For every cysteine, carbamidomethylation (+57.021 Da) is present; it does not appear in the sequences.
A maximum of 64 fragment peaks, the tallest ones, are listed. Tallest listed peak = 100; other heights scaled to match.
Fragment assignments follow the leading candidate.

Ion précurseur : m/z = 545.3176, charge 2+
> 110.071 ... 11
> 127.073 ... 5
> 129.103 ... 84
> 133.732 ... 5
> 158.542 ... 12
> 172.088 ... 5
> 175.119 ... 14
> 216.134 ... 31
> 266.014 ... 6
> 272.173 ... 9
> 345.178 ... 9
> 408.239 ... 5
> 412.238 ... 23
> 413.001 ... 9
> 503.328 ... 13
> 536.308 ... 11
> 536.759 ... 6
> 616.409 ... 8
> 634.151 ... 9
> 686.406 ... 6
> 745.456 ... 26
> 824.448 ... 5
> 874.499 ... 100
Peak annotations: y7 = 874.50, b2 = 216.13, y6 = 745.46, y1 = 175.12, y4 = 503.33, parent-H2O 2+ = 536.31, b3 = 345.18, y5 = 616.41
Plausible peptides:
1) SKEELSKIR - very strong
Mods: none
Elemental formula: C46H84N14O16
Monoisotopic mass: 1088.6190 Da
Explained intensity: 51%
Bond coverage: 5 of 8
Protein: Uncharacterized protein YqjD (yqjD, P64583)
Taxon: Escherichia coli
Residues whose order the peaks leave open: S1-K2, S6-I8

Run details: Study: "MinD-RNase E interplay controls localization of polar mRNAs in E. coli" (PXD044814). The sample was prepared from Escherichia coli. The study asks which proteins localize E. coli mRNAs to the cell poles. Polar transcripts tagged with MS2 binding sites, or an untagged binding-site control, were expressed in a minicell-producing strain. Proteins bound to MS2-GFP were pulled down from purified minicells with anti-GFP and identified by LC-MS/MS. Experimental condition: strain: chi1488 (minicell-producing); material: minicells (cell poles); extract: anti-GFP pull-down of MS2-GFP-bound RNA, on-bead tryptic digest. The proteins underwent trypsin digestion. The data come from Q Exactive Plus. Fragments with a clear isotope pattern were recalculated as singly charged ions.